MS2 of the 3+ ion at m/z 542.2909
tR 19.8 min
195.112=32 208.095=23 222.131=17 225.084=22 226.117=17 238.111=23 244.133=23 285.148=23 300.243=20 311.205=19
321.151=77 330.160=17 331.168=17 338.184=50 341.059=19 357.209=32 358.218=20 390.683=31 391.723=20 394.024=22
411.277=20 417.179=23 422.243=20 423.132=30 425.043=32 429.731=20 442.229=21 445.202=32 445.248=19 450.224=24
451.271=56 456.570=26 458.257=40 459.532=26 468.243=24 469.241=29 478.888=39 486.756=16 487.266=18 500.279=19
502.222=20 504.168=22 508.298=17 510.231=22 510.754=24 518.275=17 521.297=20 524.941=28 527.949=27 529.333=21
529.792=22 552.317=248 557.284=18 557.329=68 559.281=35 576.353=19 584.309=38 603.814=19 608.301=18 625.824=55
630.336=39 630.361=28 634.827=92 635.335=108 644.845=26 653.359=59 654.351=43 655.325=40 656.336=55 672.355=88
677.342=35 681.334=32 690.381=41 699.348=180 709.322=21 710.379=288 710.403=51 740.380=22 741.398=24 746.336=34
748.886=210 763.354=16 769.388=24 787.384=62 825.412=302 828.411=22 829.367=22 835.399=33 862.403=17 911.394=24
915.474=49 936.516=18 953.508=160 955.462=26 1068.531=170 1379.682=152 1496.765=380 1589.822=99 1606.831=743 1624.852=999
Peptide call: KVETVDKN[Deamidated]GTTLYR
P(correct): 0.99
Modifications: deamidation on N8 | Molecular formula: C70H117N19O25 | Monoisotopic mass: 1623.8468 Da | Explained intensity: 62% | Backbone bonds with an ion: 12 of 13 | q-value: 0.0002 | Protein's organism: Caulobacter vibrioides | Residues whose order the peaks leave open: Y13-R14
Ion assignments:
321.151  y2-NH3
338.184  y2
357.209  b3
391.723  b7-H2O 2+
451.271  y3
458.257  b4
468.243  y8-H2O 2+
486.756  b9 2+
529.333  a5
552.317  y4
557.329  b5
584.309  y10 2+
625.824  y11-H2O 2+
634.827  y11 2+
635.335  b12-H2O 2+
653.359  y5
654.351  b6-H2O
655.325  b6-NH3
672.355  b6
699.348  y12 2+
710.379  y6
740.380  y13-NH3 2+
748.886  y13 2+
825.412  y7
915.474  b8
953.508  y8
955.462  b9-NH3
1068.531  y9
1379.682  y12-H2O
1496.765  y13
1624.852  parent

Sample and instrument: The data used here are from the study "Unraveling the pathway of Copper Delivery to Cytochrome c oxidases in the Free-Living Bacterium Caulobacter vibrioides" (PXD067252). Sampled organism(s): Caulobacter vibrioides NA1000. The sample: strain: NA1000; material: whole cells. The proteins were cleaved with trypsin. Spectra were acquired on timsTOF Pro.